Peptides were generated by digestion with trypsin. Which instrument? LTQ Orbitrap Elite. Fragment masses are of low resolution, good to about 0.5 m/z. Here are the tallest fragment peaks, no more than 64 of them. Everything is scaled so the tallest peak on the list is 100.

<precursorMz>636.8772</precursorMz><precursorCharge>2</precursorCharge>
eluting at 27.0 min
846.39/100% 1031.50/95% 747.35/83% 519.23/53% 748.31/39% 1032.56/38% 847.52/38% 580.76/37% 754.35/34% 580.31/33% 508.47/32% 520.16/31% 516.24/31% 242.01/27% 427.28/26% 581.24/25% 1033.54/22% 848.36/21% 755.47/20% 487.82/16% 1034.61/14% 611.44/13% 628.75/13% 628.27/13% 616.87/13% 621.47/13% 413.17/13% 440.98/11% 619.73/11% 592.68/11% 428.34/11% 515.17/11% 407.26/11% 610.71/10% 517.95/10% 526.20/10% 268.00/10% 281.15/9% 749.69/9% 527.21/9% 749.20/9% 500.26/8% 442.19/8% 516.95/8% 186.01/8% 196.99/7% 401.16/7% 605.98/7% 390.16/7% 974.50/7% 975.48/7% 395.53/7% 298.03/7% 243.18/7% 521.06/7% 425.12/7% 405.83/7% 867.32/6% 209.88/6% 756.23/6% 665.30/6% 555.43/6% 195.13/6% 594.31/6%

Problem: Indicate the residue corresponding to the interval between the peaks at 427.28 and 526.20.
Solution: The gap is 98.92, which matches valine (V), residue mass 99.07.

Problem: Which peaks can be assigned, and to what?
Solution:
- 846.39: y7
- 1031.50: y9
- 747.35: y6
- 519.23: y4
- 748.31: y6 iso1
- 1032.56: y9 iso1
- 847.52: y7 iso1
- 580.76: y10^2
- 754.35: b7
- 516.24: y9^2
- 242.01: b2
- 427.28: b4
- 755.47: b7 iso1
- 487.82: y8^2
- 611.44: a6
- 621.47: b6-H2O
- 526.20: b5
- 281.15: b3-H2O
- 974.50: y8

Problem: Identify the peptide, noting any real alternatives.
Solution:
  IKGKVLDIC[+57.0215]AR - 0.99

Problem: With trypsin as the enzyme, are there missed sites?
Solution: The missed-cleavage count is 2, with no cut after K2 and K4.

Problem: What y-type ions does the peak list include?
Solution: y4, y6, y7, y8, y9 and y10.